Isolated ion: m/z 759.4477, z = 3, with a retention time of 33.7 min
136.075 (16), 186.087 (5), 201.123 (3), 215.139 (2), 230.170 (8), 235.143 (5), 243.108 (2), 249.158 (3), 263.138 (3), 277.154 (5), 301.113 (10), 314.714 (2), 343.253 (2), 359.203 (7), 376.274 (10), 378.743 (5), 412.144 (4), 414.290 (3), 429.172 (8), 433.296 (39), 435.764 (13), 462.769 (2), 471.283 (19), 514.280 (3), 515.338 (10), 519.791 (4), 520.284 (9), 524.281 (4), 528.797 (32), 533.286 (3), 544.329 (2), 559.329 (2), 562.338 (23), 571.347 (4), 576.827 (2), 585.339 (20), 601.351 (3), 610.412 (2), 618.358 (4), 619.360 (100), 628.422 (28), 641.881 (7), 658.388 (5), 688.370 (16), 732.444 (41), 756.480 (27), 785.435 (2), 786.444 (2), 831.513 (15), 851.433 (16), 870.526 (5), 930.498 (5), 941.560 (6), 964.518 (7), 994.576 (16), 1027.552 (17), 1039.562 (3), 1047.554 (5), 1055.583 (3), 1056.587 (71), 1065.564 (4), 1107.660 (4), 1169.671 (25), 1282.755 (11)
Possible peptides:
  [+229.1629]-LATIQNADIIYVLGEGK[+229.1629], confident
Calculated mass: 2275.3193 Da | Backbone bonds with an ion: 16 of 16 | Source protein: Uncharacterized protein (CTHT_0057800, G0SCM9) | Taxon: Chaetomium thermophilum | Observed mass: 2275.321 Da | Residues the ladder does not order: none
Fragment assignments:
136.075 16 immonium Y
186.087 5 NA internal
201.123 3 ?
215.139 2 TI internal
230.170 8 cleaved tag
235.143 5 YV-28 internal
243.108 2 QN internal
249.158 3 IY-28 internal
263.138 3 YV internal
277.154 5 IY internal
301.113 10 NAD internal
314.714 2 ?
343.253 2 b1
359.203 7 ?
376.274 10 y1
378.743 5 ?
412.144 4 ?
414.290 3 b2
429.172 8 QNAD internal
433.296 39 y2
435.764 13 ?
462.769 2 ?
471.283 19 ?
514.280 3 ?
515.338 10 b3
519.791 4 ?
520.284 9 ?
524.281 4 ?
528.797 32 ?
533.286 3 ?
544.329 2 y3-18
559.329 2 ?
562.338 23 y3
571.347 4 ?
576.827 2 ?
585.339 20 ?
601.351 3 y4-18
610.412 2 b4-18
618.358 4 ?
619.360 100 y4
628.422 28 b4
641.881 7 ?
658.388 5 ?
688.370 16 ?
732.444 41 y5
756.480 27 b5
785.435 2 ?
786.444 2 ?
831.513 15 y6
851.433 16 ?
870.526 5 b6
930.498 5 ?
941.560 6 b7
964.518 7 ?
994.576 16 y7
1027.552 17 ?
1039.562 3 b8-17
1047.554 5 ?
1055.583 3 ?
1056.587 71 b8
1065.564 4 ?
1107.660 4 y8
1169.671 25 b9
1282.755 11 b10

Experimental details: The origin of the sample is Thermochaetoides thermophila. Experimental condition: strain: CGMCC 3.17990; material: mycelium; medium: CCM medium; time: 3 days growth; temperature: 30, 50 and 55 °C mixed in one TMT set; fraction: 12. Proteolysis: trypsin. Which instrument and fragmentation? Q Exactive Plus and HCD.